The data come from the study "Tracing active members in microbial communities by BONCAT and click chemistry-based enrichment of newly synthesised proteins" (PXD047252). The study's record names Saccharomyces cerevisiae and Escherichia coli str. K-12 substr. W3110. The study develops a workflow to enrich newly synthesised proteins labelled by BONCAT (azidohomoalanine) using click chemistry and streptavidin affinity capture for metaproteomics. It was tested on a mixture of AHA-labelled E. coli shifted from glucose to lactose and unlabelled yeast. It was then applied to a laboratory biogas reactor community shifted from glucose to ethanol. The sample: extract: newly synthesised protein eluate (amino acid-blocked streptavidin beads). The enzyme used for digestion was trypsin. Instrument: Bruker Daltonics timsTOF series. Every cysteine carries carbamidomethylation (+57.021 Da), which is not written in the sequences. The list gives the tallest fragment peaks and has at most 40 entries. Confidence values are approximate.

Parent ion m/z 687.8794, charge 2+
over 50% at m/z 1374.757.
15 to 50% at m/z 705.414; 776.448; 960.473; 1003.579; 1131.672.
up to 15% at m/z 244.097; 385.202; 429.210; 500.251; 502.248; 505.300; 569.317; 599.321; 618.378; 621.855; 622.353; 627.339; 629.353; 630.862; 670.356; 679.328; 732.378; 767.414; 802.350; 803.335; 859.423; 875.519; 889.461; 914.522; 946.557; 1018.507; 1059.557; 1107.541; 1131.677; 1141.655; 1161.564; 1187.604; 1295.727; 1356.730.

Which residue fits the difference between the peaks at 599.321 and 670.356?
Delta = 71.035; match: alanine (A) (residue mass 71.037).

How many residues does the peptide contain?
The peptide has 14 residues.

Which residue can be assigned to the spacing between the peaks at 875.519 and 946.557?
Between the peaks lies a gap of 71.038, matching alanine (A), for which the residue mass is 71.037.

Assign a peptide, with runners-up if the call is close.
DQKGAVASLTSVAK
Probability correct: 0.99

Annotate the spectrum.
b2 = 244.097 | b4 = 429.210 | b5 = 500.251 | y5 = 505.300 | b6 = 599.321 | y6 = 618.378 | y13-17^2 = 621.855 | y13-17^2+i = 622.353 | b7 = 670.356 | y7 = 705.414 | y8 = 776.448 | y9 = 875.519 | y10 = 946.557 | y11 = 1003.579 | y12 = 1131.672 | precursor = 1374.757

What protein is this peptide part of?
Formate acetyltransferase 1 (pflB, P09373, Escherichia coli), residues 641 to 654.

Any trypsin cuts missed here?
1 in total, after K3.